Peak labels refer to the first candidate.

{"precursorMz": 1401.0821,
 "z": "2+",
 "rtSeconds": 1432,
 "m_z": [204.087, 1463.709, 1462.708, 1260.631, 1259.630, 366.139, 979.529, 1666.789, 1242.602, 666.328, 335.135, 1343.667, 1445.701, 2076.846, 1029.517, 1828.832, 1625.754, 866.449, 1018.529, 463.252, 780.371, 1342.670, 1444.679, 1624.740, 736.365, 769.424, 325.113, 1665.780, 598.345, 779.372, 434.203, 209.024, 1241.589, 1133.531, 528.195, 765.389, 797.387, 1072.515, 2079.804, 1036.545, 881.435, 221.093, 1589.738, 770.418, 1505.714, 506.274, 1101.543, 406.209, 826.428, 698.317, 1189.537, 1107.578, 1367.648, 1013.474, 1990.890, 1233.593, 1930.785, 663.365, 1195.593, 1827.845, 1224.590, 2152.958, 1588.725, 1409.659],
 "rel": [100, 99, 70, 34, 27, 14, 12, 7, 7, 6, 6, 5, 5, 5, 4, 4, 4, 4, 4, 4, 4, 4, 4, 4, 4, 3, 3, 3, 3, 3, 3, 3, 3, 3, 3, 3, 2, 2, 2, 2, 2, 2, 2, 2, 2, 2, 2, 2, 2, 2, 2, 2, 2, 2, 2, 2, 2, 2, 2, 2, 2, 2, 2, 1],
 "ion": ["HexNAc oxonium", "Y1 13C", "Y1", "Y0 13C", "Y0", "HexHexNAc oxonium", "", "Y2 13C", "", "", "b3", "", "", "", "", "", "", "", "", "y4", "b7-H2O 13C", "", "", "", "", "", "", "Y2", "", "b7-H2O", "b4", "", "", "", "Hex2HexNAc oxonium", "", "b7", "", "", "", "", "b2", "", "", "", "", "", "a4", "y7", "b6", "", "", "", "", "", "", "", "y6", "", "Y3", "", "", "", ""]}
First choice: GYNVYTVN(+1540.53)TTK via the M+1 peak (90%)
Modified residues: an N-glycan of composition HexNAc2Hex7 on N8; Molecular formula: C114H182N16O64; Explained intensity: 74%; Bonds covered: 6 of 10; Observed mass: 2800.150 Da (M+1 peak); Order taken from the database: G1-Y2, N8-K11

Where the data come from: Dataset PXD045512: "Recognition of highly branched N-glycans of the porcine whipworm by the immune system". The sample under study is from Trichuris suis. Cleaved with trypsin. Measured on Q Exactive.